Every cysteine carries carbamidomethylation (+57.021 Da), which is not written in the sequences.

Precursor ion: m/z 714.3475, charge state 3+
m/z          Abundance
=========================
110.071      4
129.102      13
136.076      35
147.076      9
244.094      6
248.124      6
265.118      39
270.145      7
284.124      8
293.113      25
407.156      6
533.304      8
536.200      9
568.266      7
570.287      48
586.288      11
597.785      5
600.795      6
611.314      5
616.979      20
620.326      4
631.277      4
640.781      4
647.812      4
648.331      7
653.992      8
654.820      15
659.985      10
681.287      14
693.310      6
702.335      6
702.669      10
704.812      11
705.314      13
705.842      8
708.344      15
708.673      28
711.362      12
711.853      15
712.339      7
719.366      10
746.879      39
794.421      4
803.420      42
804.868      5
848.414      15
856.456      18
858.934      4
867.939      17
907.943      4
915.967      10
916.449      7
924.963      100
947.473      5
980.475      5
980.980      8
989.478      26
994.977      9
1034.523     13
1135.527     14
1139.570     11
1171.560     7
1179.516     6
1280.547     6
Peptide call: YENELALHHSVEADTSGLR (99%)
Modifications: none
Molecular formula: C91H141N27O33
Annotated peaks:
immonium H	110.071
immonium Y	136.076
internal EN	244.094
a2	265.118
b2	293.113
b3	407.156
y5	533.304
b4	536.200
y11^2	586.288
b10^2	597.785
y17^3	616.979
b5-18	631.277
y6	648.331
y12^2	654.820
y7-17	702.335
precursor-18^3	708.344
precursor-17^3	708.673
y13^2	711.362
y7	719.366
y14^2	746.879
y15-18^2	794.421
y15^2	803.420
b14^2	804.868
y8	848.414
y16-18^2	858.934
y16^2	867.939
y17-18^2	915.967
y17-17^2	916.449
y17^2	924.963
y9	947.473
y18-18^2	980.475
y18-17^2	980.980
y18^2	989.478
y10	1034.523
y11	1171.560

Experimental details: Sample conditions: run type: standard. The method of fragmentation was HCD. Sample: chemically synthesised peptides.